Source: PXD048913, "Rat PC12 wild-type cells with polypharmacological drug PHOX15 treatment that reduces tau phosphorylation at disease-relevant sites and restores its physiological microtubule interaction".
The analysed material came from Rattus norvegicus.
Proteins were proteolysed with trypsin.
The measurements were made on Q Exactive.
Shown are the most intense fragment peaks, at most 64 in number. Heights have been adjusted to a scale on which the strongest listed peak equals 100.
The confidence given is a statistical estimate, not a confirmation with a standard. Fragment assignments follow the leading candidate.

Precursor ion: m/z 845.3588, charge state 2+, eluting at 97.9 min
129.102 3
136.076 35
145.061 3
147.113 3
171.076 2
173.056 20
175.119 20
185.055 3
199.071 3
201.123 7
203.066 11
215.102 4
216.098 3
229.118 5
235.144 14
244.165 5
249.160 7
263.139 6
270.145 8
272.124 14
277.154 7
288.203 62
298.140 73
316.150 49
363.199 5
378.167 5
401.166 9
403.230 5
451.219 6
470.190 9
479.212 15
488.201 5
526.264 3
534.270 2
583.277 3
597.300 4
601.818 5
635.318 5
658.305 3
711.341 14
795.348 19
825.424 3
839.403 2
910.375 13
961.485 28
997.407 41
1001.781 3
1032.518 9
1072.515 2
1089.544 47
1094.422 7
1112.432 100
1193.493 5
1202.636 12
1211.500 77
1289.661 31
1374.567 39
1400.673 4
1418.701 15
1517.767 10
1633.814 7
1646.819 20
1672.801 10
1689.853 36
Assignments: 136.076 [Imm-Y], 175.119 [y1], 185.055 [b2-18], 201.123 [internal SL], 203.066 [b2], 215.102 [internal VD], 229.118 [internal DI], 235.144 [internal YV-28], 249.160 [internal LY-28], 263.139 [internal YV], 277.154 [internal LY], 288.203 [y2], 298.140 [b3-18], 316.150 [b3], 378.167 [internal YVD], 403.230 [y3], 451.219 [a4], 479.212 [b4], 534.270 [y4], 635.318 [y5], 795.348 [y6], 910.375 [y7], 997.407 [y8], 1094.422 [y9-18], 1112.432 [y9], 1193.493 [y10-18], 1211.500 [y10], 1374.567 [y11]
Candidates, best first:
#1 DSLYVDSDC[Carbamidomethyl]TMDIR (confidence 0.99)
Modified residues: carbamidomethylation on C9; Theoretical neutral mass: 1688.7022 Da; Matched intensity: 64%; Backbone bonds with an ion: 12 of 13; Protein match: Profilin-2 (Pfn2, Q9EPC6); Location: 76-89; Organism: Rattus norvegicus; Order not shown by the fragments: D1-S2